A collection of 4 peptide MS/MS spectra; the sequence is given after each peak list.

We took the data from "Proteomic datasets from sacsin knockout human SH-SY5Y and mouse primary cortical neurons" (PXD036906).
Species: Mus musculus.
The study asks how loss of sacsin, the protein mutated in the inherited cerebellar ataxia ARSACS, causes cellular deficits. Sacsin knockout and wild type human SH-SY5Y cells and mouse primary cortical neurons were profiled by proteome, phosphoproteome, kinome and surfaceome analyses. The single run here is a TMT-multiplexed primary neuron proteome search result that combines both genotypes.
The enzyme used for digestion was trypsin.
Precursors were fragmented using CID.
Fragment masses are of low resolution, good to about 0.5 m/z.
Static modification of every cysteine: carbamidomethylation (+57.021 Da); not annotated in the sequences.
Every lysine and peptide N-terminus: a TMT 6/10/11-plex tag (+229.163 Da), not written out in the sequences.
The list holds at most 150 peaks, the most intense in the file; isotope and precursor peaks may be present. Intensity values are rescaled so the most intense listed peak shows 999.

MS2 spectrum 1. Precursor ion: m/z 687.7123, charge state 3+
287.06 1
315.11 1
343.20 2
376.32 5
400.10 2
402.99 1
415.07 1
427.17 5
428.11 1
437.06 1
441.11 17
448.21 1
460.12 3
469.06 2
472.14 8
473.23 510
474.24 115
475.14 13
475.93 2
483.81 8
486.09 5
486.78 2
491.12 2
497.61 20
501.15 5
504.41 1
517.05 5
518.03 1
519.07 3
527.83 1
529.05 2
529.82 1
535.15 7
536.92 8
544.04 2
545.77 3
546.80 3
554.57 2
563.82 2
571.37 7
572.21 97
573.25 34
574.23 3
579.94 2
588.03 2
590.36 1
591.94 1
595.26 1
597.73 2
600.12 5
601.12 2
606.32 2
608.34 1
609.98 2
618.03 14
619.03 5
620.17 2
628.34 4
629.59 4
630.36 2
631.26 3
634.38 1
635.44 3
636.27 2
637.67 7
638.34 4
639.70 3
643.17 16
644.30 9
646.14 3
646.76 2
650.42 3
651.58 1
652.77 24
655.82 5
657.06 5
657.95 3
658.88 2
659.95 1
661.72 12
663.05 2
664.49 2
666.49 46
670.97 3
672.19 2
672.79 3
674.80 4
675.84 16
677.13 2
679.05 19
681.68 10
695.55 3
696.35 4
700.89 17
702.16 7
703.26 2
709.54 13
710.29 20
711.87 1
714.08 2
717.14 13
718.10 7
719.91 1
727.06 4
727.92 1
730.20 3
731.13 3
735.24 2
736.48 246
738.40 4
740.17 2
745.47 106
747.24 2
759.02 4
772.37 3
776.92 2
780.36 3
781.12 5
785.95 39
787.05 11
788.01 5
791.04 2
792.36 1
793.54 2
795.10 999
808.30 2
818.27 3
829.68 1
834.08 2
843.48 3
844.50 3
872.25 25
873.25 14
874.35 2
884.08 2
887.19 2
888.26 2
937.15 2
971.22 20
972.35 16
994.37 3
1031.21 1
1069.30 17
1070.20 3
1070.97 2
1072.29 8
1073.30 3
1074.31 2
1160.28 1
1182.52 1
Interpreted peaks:
y(2) 473.23
y(2) 13C 474.24
y(3) 572.21
y(3) 13C 573.25
b(12)^2 666.49
b(13)^2 710.29
b(14)-H2O^2 736.48
b(14)^2 745.47
b(15)-H2O^2 785.95
b(15)^2 795.10
b(7) 872.25
b(7) 13C 873.25
b(8) 971.22
b(8) 13C 972.35
Candidate peptides:
1) GQESAGIVTSDGSAVPK, fairly high
Share of listed intensity explained: 80% | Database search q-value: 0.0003 | Protein's organism: Mus musculus | Precursor neutral mass: 2060.115 Da

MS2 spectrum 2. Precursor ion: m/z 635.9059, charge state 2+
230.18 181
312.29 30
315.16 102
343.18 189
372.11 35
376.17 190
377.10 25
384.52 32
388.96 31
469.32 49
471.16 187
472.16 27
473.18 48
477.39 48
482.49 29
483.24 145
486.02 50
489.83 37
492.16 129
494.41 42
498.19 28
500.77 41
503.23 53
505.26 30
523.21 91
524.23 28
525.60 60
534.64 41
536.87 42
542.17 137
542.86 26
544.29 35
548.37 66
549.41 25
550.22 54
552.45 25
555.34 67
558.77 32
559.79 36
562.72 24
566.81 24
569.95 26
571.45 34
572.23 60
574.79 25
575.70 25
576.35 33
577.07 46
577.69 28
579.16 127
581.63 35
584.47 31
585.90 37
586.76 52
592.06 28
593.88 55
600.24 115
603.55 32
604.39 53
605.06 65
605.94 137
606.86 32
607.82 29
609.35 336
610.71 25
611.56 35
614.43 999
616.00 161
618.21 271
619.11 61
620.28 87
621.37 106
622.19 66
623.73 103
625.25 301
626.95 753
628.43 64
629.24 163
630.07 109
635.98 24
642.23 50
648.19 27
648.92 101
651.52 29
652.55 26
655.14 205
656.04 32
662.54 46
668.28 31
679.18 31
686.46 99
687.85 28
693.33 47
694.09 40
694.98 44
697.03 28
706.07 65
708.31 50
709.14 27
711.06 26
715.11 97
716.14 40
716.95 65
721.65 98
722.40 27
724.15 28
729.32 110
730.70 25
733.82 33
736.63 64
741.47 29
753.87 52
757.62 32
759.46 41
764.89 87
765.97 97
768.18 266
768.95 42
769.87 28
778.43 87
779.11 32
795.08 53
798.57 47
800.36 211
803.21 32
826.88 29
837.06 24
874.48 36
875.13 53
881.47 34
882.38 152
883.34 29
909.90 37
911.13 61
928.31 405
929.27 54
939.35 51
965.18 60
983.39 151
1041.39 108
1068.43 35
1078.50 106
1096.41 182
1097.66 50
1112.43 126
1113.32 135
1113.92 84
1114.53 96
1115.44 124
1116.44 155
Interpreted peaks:
a(1) 315.16
b(1) 343.18
y(3) 388.96
b(2) 471.16
b(2) 13C 472.16
b(3) 542.17
y(5) 616.00
precursor-H2O^2 626.95
b(4) 655.14
b(4) 13C 656.04
y(6) 729.32
b(5) 768.18
y(7) 800.36
b(6) 882.38
b(6) 13C 883.34
y(8) 928.31
y(8) 13C 929.27
b(7) 983.39
b(8)-H2O 1078.50
b(8) 1096.41
Candidate peptides:
1) LQALLNTLR, high
Share of listed intensity explained: 28% | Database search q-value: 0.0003 | Protein's organism: Mus musculus | Precursor neutral mass: 1269.797 Da

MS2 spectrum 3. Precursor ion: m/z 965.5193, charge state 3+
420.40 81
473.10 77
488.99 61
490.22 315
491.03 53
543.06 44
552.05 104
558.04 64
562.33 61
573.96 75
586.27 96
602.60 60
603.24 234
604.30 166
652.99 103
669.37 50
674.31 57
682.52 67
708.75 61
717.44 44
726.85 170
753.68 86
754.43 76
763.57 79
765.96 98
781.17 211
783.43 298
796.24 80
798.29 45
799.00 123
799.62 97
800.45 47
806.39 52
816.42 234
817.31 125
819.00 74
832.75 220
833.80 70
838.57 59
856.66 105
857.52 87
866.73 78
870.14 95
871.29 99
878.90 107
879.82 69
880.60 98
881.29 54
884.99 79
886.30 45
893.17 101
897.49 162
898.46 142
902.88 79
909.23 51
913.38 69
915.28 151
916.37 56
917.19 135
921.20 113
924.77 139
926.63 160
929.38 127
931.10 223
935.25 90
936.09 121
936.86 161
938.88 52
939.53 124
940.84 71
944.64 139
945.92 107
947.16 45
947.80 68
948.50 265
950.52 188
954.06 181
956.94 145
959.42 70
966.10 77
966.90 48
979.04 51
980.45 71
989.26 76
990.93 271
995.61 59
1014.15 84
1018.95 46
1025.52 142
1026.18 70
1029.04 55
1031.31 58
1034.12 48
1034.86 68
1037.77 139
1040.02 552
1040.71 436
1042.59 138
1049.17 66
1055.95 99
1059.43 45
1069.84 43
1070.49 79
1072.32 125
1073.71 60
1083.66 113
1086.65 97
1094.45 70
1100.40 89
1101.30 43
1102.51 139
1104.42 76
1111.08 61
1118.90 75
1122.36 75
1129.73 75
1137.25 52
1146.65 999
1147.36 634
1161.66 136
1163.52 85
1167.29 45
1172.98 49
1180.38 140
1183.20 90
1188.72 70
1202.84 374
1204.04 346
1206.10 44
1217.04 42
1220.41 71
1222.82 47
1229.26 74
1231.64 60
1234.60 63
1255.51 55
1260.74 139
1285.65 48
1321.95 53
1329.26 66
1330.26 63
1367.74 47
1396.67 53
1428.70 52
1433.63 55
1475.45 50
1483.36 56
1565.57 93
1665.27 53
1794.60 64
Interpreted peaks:
y(2) 490.22
y(2) 13C 491.03
y(3)-NH3 586.27
y(3) 603.24
b(10)^2 726.85
b(4) 781.17
b(11)^2 783.43
y(5) 816.42
y(5) 13C 817.31
b(12)^2 832.75
b(13)^2 or y(6)-H2O 897.49
b(15)^2 1040.02
b(17)^2 1146.65
b(18)^2 1202.84
b(11) 1565.57
Candidate peptides:
1) YFLQANDQQDLVEWVNVLNK, fairly high
Share of listed intensity explained: 25% | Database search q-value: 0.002 | Protein's organism: Mus musculus | Precursor neutral mass: 2893.536 Da

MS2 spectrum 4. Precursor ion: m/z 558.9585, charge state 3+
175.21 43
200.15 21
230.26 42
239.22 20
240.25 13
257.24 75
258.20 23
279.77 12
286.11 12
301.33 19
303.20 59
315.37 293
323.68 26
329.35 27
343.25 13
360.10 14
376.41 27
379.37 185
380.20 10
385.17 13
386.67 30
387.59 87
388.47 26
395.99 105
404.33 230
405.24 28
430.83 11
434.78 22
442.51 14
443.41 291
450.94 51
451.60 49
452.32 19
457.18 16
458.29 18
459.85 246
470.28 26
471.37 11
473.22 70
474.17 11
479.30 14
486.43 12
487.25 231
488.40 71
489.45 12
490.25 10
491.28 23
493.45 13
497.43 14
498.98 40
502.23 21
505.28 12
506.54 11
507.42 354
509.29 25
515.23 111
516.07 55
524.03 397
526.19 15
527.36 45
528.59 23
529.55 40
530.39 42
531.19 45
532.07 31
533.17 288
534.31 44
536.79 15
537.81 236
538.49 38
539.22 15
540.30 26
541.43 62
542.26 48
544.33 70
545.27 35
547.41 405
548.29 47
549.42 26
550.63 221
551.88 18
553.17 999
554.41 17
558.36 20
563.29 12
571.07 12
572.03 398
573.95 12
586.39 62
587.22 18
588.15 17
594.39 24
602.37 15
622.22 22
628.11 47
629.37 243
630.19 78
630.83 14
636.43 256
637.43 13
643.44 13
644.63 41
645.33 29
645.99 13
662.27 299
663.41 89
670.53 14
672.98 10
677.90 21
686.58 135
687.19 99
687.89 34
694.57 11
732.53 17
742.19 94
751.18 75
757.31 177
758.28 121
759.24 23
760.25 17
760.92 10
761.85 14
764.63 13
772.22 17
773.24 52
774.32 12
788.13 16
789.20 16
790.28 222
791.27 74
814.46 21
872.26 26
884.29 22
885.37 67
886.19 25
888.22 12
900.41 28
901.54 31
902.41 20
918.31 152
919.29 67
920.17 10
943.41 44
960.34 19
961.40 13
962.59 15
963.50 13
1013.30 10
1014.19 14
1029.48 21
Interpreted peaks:
y(2) 303.20
b(5)^2 315.37
b(6)^2 379.37
y(6)^2 395.99
y(3) 404.33
y(3) 13C 405.24
b(7)^2 443.41
y(7)^2 459.85
b(3) 487.25
b(3) 13C 488.40
b(8)^2 507.42
y(8)^2 524.03
y(4) 533.17
y(4) 13C 534.31
b(4)-H2O 540.30
precursor-H2O^3 553.17
b(9)^2 572.03
b(5) 629.37
b(5) 13C 630.19
b(10)^2 636.43
y(5) 662.27
y(5) 13C 663.41
y(12)^2 687.89
b(6) 757.31
y(6) 790.28
y(6) 13C 791.27
b(7) 885.37
b(7) 13C 886.19
y(7) 918.31
y(7) 13C 919.29
Candidate peptides:
1) ASVAAQQQEETQR, high
Share of listed intensity explained: 59% | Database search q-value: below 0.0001 | Protein's organism: Mus musculus | Precursor neutral mass: 1673.854 Da